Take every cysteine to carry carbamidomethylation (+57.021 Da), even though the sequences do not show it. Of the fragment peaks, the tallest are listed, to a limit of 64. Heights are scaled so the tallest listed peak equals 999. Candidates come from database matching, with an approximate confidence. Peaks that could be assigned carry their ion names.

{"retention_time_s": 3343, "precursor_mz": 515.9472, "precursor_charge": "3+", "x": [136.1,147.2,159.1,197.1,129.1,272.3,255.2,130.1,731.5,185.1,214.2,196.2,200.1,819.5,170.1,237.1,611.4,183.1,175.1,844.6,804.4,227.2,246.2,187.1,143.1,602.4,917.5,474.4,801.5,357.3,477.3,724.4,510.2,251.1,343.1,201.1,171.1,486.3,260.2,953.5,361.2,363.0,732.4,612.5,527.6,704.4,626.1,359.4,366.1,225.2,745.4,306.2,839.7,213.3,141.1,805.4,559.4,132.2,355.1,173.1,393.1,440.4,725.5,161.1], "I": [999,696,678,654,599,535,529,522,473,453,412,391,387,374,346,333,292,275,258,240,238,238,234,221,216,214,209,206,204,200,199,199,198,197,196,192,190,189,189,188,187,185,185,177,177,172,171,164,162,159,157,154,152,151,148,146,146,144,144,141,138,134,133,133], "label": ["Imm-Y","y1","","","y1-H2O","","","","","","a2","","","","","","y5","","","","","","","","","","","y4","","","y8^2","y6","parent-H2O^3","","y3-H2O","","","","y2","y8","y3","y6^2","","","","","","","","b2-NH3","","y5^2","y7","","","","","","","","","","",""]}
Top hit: QLSTYNDLHLTLK [confident, 99%]
Elemental formula: C69H112N18O22 | Calculated monoisotopic mass: 1544.8199 Da | Mass error: -0.1 ppm | Intensity explained: 30% | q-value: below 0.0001 | Protein match: DNA protection during starvation protein (dps, A0R692) | Residues: 24-36 | Neutral mass: 1544.820 Da | Order not shown by the fragments: Q1-Y5

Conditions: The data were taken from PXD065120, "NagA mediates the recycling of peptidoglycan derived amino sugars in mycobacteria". The sample was sourced from Mycolicibacterium smegmatis. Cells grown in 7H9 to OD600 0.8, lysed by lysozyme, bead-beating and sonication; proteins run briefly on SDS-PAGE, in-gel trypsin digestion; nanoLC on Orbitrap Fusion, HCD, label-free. Sample conditions: material: whole cells; medium: Middlebrook 7H9; time: mid-exponential phase (OD600 0.8); genotype: wild type. The digestion used trypsin. Measurements were performed with Orbitrap Fusion as the instrument. Fragment m/z values are accurate only to about 0.5.